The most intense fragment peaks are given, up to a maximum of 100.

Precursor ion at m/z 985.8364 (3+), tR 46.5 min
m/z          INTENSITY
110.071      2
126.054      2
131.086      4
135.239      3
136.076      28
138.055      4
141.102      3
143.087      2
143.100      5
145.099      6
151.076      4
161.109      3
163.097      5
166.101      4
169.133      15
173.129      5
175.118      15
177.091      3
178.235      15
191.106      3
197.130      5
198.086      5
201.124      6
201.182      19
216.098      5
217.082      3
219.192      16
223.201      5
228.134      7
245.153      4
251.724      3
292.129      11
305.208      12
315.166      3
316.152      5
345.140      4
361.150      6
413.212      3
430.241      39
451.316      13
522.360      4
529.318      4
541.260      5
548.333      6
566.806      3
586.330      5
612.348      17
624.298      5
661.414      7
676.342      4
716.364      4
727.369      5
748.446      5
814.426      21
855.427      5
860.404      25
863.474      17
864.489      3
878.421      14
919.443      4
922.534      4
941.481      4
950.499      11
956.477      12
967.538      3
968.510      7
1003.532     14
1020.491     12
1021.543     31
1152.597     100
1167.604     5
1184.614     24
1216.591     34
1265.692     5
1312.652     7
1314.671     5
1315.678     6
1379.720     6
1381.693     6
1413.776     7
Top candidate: DK[iTRAQ8plex]LSDSAYQSINIPVTQDM[Oxidation]VPSAR
Confidence: 0.99
Chemical formula: C119[13C]7H207N34[15N]O44S
Calculated mass: 2954.4962 Da
Precursor error: -3.0 ppm
Intensity explained: 57%
Backbone bonds with an ion: 15 of 23
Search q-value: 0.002
Organism: Bos taurus
Precursor neutral mass: 2954.487 Da
Ion assignments: 136.076 (Y immonium) | 175.118 (y1) | 315.166 (internal-SIN) | 345.140 (internal-TQD) | 413.212 (y4-NH3) | 430.241 (y4) | 529.318 (y5) | 541.260 (internal-PVTQD) | 548.333 (b2) | 612.348 (y6-CH4SO) | 661.414 (b3) | 676.342 (y6) | 727.369 (y7-CH4SO) | 748.446 (b4) | 855.427 (y8-CH4SO) | 863.474 (b5) | 919.443 (y8) | 950.499 (b6) | 956.477 (y9-CH4SO) | 968.510 (b15²⁺) | 1003.532 (b7-H2O) | 1020.491 (y9) | 1021.543 (b7) | 1152.597 (y11-CH4SO) | 1167.604 (b8-NH3) | 1184.614 (b8) | 1216.591 (y11) | 1312.652 (b9) | 1379.720 (y13-CH4SO) | 1381.693 (b10-H2O)

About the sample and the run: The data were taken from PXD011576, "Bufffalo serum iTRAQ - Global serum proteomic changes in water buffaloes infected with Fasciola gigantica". Source organism: Bos taurus. Conditions of this sample: material: serum; extract: abundant protein depletion (ProteoMiner), tryptic peptides. Proteins were cut into peptides with trypsin. Acquired on LTQ Orbitrap with HCD.